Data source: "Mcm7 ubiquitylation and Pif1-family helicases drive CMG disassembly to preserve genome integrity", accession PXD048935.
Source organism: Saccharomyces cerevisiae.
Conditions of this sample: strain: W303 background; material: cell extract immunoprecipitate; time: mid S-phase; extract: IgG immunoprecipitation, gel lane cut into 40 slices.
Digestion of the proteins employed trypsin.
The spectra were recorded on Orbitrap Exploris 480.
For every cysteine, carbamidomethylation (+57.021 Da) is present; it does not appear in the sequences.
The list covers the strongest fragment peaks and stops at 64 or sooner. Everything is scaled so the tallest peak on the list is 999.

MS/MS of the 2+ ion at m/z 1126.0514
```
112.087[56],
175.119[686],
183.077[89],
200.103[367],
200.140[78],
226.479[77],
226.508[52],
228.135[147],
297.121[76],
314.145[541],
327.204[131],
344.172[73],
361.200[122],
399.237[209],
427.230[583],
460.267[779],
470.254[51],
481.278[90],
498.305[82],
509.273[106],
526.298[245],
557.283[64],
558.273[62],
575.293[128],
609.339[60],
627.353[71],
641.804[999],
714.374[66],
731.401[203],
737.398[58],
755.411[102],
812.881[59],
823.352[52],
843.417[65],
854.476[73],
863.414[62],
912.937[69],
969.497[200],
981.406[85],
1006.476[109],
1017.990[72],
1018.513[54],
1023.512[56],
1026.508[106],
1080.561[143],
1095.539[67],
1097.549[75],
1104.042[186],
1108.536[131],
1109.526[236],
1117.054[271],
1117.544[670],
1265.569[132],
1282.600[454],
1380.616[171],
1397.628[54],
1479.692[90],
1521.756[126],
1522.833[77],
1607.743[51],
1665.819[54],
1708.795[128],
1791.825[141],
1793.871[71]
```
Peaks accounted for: 175.119 -> y1, 361.200 -> y2, 460.267 -> y3, 575.293 -> y4, 731.401 -> y5, 1023.512 -> y7, 1282.600 -> y9, 641.804 -> y9(2+), 1397.628 -> y10, 812.881 -> y12(2+), 863.414 -> y13(2+), 912.937 -> y14(2+), 1026.508 -> y16(2+), 200.103 -> b2, 314.145 -> b3, 427.230 -> b4, 526.298 -> b5, 627.353 -> b6, 755.411 -> b7, 854.476 -> b8, 969.497 -> b9, 1791.825 -> b15, 344.172 -> y2-NH3, 557.283 -> y4-H2O, 558.273 -> y4-NH3, 714.374 -> y5-NH3, 843.417 -> y6-NH3, 1006.476 -> y7-NH3, 1265.569 -> y9-NH3, 1380.616 -> y10-NH3, 1479.692 -> y11-NH3, 1607.743 -> y12-NH3, 1708.795 -> y13-NH3, 1017.990 -> y16-NH3(2+), 183.077 -> b2-NH3, 297.121 -> b3-NH3, 509.273 -> b5-NH3, 609.339 -> b6-H2O, 737.398 -> b7-H2O, 399.237 -> a4, 498.305 -> a5, 1117.054 -> prec-H2O(2+), 1117.544 -> prec-NH3(2+), 200.140 -> internal NL-CO, 228.135 -> internal NL, 327.204 -> internal NLV, 112.087 -> imm(R-NH3)
Call: AQNLVTQVDCVYERDVWR
Conf.: 99%
Other possibilities: nothing close
Modified residues: only the fixed ones; Elemental formula: C97H151N29O31S; Calculated monoisotopic mass: 2250.0852 Da; Precursor mass error: +1.4 ppm; Explained intensity: 85%; Cleavages seen: 14 of 17; Taxon: Saccharomyces cerevisiae; Neutral mass: 2250.088 Da; Order taken from the database: A1-Q2, C10-V11, Y12-E13